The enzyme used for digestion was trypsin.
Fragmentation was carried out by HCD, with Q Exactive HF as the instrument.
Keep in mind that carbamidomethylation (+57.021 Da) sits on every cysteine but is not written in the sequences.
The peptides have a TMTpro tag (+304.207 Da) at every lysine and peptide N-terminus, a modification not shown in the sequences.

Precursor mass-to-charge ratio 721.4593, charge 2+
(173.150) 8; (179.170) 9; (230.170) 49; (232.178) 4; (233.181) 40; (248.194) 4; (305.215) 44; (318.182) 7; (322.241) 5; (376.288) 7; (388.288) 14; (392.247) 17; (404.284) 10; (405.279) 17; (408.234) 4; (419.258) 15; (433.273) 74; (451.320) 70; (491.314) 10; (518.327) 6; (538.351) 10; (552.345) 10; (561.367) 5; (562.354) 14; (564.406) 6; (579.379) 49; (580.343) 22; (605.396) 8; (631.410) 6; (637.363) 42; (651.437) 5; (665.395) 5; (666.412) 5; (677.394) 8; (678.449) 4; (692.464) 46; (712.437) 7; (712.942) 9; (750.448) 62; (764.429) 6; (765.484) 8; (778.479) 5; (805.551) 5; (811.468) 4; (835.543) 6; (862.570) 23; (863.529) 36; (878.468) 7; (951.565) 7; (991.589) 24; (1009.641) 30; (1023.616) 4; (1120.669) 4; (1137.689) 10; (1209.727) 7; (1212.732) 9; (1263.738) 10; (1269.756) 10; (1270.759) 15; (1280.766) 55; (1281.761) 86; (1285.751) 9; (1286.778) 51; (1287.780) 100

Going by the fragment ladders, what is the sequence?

The precursor appears at m/z 721.4593 with charge 2+; its neutral mass is 1440.904 Da.

For the y series, read from the C-terminus and start from water plus a proton (19.018):
y1 451.320: +432.302 = K(+304.21)
y2 579.379: +128.059 = Q
y3 692.464: +113.085 = L/I
y4 805.551: +113.087 = L/I
y5 862.570: +57.019 = G
y6 1009.641: +147.071 = F
Gap between the last y ion and the whole peptide (MH+): 432.27 = Q with the terminal +304.21

b fragments, read from the N-terminus, starting with one proton (1.007):
b1 433.273: +432.266 = Q with the terminal +304.21
b2 580.343: +147.070 = F
b3 637.363: +57.020 = G
b4 750.448: +113.085 = L/I
b5 863.529: +113.081 = L/I
b6 991.589: +128.060 = Q
From the last b ion to the whole peptide (MH+ - H2O): 432.31 = K(+304.21)

The spectrum is assigned to QFGIIQK, calculated mass 1440.895 Da. Caveat: nothing in these steps tells L from I.

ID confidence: 0.99
What each peak is: 433.273 b1, 451.320 y1, 750.448 b4, 579.379 y2, 692.464 y3, 305.215 cleaved tag, 637.363 b3, 863.529 b5, 1009.641 y6, 991.589 b6, 862.570 y5, 580.343 b2, 405.279 a1, 562.354 y2-NH3, 552.345 a2, 712.942 precursor-NH3++, 318.182 internal-FGI, 835.543 a5, 805.551 y4, 561.367 y2-H2O